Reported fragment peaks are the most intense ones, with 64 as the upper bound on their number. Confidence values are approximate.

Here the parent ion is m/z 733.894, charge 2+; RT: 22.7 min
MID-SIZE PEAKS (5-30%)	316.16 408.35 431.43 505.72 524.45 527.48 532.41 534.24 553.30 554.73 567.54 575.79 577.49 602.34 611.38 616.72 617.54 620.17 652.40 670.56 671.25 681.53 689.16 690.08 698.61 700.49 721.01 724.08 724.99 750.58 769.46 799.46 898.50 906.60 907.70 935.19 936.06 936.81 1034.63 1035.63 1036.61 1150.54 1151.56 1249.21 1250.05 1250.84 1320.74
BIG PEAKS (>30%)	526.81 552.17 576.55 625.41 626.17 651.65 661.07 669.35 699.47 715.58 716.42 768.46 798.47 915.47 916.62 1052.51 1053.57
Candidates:
1. TDVVHFVHTNVAK | confident, 99%
Mods: none
Molecular formula: C66H103N19O19
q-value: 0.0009
Precursor neutral mass: 1465.773 Da
Order taken from the database: T1-V3
Peak labels: 316.16 [b3], 431.43 [y4], 526.81 [y9++], 532.41 [y5], 534.24 [b5-H2O], 552.17 [b5], 553.30 [b5 iso1], 576.55 [y10++], 625.41 [b11++], 661.07 [b12++], 669.35 [y6], 699.47 [b6], 700.49 [b6 iso1], 724.99 [precursor-H2O++], 768.46 [y7], 769.46 [y7 iso1], 798.47 [b7], 799.46 [b7 iso1], 898.50 [y8-NH3], 915.47 [y8], 916.62 [y8 iso1], 1034.63 [y9-H2O], 1035.63 [y9-H2O iso1], 1036.61 [b9], 1052.51 [y9], 1053.57 [y9 iso1], 1150.54 [b10], 1151.56 [y10], 1320.74 [b12]

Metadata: The study examines how salt (NaCl) concentration in the growth medium affects squalene metabolism in the thraustochytrid Thraustochytrium sp. ATCC 26185. Cells grown at 0 and 5 g/L NaCl were harvested at the point of highest specific squalene productivity and compared by fractionated proteomics. The proteins were cleaved with trypsin. Fragmentation type: CID. The fragment scans are low resolution (about ±0.5 m/z).